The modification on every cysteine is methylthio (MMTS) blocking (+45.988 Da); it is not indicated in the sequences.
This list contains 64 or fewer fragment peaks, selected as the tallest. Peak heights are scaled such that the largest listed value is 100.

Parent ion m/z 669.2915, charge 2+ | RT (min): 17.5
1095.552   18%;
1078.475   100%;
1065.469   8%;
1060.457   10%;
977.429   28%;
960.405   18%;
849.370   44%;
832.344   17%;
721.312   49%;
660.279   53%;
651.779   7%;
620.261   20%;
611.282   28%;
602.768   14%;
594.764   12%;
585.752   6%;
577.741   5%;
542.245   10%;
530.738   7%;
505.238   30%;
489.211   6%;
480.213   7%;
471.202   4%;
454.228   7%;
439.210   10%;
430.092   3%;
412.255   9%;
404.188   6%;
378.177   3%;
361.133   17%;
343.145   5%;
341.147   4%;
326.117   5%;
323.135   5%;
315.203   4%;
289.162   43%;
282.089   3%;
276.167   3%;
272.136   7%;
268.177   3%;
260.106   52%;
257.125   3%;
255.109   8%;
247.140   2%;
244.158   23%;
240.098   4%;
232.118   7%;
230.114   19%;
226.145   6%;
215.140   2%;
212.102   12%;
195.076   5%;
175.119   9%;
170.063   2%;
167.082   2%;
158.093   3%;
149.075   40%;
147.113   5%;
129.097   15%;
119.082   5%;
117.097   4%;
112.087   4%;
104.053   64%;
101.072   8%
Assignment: MQTQQTDTDGGR - 0.99
Share of listed intensity explained: 62%; From protein: WD repeat-containing protein 44 (WDR44, A0A8V0YV63); Protein's organism: Gallus gallus; Precursor neutral mass: 1336.568 Da; Order taken from the database: M1-Q2
Fragment assignments: Imm-Q 101.072, Imm-M 104.053, Imm-R-NH3 112.087, y1-NH3 158.093, y1 175.119, int(QT-H2O) 212.102, int(QT) 230.114, int(QQ) 257.125, b2 260.106, y3-NH3 272.136, y3 289.162, b3-H2O 343.145, y4 404.188, b4-H2O 471.202, y9-H2O++ 480.213, b4 489.211, y5 505.238, y10-H2O++ 530.738, y11-H2O++ 594.764, y6 620.261, y7 721.312, y8-NH3 832.344, y8 849.370, y9-NH3 960.405, y9 977.429, y10-H2O 1060.457, y10 1078.475

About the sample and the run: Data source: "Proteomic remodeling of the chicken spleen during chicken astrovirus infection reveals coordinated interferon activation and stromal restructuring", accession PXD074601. In terms of species, the sample is from Gallus gallus. Recorded for this sample: strain: specific-pathogen-free White Leghorn; material: spleen; time: 4 days post-infection. The sample was digested using trypsin. The experiment used Q Exactive as its mass spectrometer.